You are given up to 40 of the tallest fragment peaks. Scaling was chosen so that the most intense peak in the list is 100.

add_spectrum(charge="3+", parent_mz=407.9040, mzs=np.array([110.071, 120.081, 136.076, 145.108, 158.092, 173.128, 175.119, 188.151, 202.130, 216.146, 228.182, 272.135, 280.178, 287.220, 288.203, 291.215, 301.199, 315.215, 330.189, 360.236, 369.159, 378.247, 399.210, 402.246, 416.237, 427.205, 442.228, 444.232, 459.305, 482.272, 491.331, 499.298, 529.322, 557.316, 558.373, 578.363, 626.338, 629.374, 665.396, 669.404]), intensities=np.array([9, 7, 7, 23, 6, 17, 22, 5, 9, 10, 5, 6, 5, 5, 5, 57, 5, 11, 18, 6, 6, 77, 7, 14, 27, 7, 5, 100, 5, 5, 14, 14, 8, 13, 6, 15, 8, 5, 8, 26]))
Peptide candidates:
1) [+144.1021]-ANNLSSLSK[+144.1021]	high, 99%
Modifications: an iTRAQ 4-plex tag on the N-terminus and an iTRAQ 4-plex tag on K9; Molecular formula: C46[13C]6H92N14[15N]2O17; Cleavages seen: 8 of 8; From protein: Vesicle-trafficking protein SEC22b (Sec22b, O08547); Protein's organism: Mus musculus; Neutral mass: 1220.690 Da; Order taken from the database: none
Peak annotations: 145.108 -> cleaved tag, 188.151 -> a1, 216.146 -> b1, 291.215 -> y1, 330.189 -> b2, 360.236 -> y2-H2O, 378.247 -> y2, 416.237 -> a3, 427.205 -> b3-NH3, 444.232 -> b3, 491.331 -> y3, 529.322 -> a4, 557.316 -> b4, 578.363 -> y4, 626.338 -> b5-H2O, 665.396 -> y5

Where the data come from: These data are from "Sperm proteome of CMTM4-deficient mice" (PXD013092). Sampled organism(s): Mus musculus. Sample conditions: material: sperm; itraq mix: Cmtm4 knockout and wild type. Proteolytic enzyme: trypsin. Recorded on Q Exactive.